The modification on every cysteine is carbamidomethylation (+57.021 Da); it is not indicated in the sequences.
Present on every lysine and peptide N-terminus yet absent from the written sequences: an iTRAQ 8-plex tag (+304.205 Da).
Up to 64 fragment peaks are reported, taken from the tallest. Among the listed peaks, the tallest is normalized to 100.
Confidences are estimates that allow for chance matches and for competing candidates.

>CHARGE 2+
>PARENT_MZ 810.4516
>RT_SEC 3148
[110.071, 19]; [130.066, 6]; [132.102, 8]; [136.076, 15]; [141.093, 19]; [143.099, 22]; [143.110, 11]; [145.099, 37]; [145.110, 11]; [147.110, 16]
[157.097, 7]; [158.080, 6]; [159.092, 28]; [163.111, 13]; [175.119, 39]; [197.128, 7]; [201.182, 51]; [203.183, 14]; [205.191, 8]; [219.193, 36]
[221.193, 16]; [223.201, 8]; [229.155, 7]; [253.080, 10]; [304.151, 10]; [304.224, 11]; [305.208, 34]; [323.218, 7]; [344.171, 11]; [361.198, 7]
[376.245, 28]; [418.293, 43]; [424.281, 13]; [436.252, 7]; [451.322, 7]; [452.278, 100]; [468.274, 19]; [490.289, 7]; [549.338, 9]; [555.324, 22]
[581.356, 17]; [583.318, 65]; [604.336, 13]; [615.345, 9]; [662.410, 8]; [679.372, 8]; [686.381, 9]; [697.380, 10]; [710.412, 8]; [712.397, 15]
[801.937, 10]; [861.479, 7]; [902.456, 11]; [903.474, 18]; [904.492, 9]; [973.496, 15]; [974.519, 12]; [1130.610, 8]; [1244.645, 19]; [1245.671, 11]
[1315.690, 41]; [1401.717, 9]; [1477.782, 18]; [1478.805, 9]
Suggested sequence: ANNISGIWVWR
ID confidence: 99%
PTMs: only the fixed ones
Formula: C68[13C]7H114N21[15N]O18
Calculated mass: 1618.8887 Da
Error: -0.0 ppm
Bonds covered: 7 of 10
Residues the ladder does not order: S5-G6, I7-V9
Peak identities:
175.119,y1
159.092,imm. W
376.245,b1
1244.645,y10
903.474,y7
604.336,b3
344.171,y2-NH3
801.937,p-NH3^2
1130.610,y9
861.479,b6
490.289,b2
361.198,y2

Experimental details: Species sampled: Penaeus vannamei. Conditions of this sample: material: hepatopancreas; treatment: white spot syndrome virus infection; time: 12 h post infection. Digestion protease: trypsin. These spectra were measured on Q Exactive HF.